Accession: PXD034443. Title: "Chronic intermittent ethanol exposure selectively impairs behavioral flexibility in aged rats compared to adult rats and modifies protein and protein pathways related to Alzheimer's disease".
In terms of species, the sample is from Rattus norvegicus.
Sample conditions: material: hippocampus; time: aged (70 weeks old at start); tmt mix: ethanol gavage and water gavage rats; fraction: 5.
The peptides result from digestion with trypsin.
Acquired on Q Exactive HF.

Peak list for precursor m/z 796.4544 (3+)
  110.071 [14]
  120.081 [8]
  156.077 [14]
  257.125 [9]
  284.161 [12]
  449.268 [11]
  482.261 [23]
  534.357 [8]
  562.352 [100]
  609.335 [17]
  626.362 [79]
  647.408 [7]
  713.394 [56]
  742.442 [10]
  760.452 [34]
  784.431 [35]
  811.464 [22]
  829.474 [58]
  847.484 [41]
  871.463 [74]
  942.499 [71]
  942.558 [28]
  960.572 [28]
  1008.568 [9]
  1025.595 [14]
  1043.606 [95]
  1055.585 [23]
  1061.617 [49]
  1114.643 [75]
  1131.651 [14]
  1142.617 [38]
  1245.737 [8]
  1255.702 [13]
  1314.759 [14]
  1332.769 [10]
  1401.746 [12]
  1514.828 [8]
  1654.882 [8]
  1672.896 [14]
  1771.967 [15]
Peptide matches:
1. (+304.21)-GSIPTSLTALSLASASPPLSGR - 99%
Molecular formula: C98[13C]7H180N26[15N]2O34
Calculated mass: 2386.3392 Da
Bond coverage: 14 of 21
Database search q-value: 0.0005
Taxon: Rattus norvegicus
Matched peaks: {"b2": 449.268, "a3": 534.357, "b3": 562.352, "y6-NH3": 609.335, "y6": 626.362, "y7": 713.394, "b5-H2O": 742.442, "b5": 760.452, "y8": 784.431, "b6-H2O": 829.474, "b6": 847.484, "y9": 871.463, "y10": 942.499, "b7-H2O": 942.558, "b7": 960.572, "b8-H2O": 1043.606, "y11": 1055.585, "b8": 1061.617, "b9-H2O": 1114.643, "y12": 1142.617, "b10": 1245.737, "y13": 1255.702, "b11-H2O": 1314.759, "b11": 1332.769}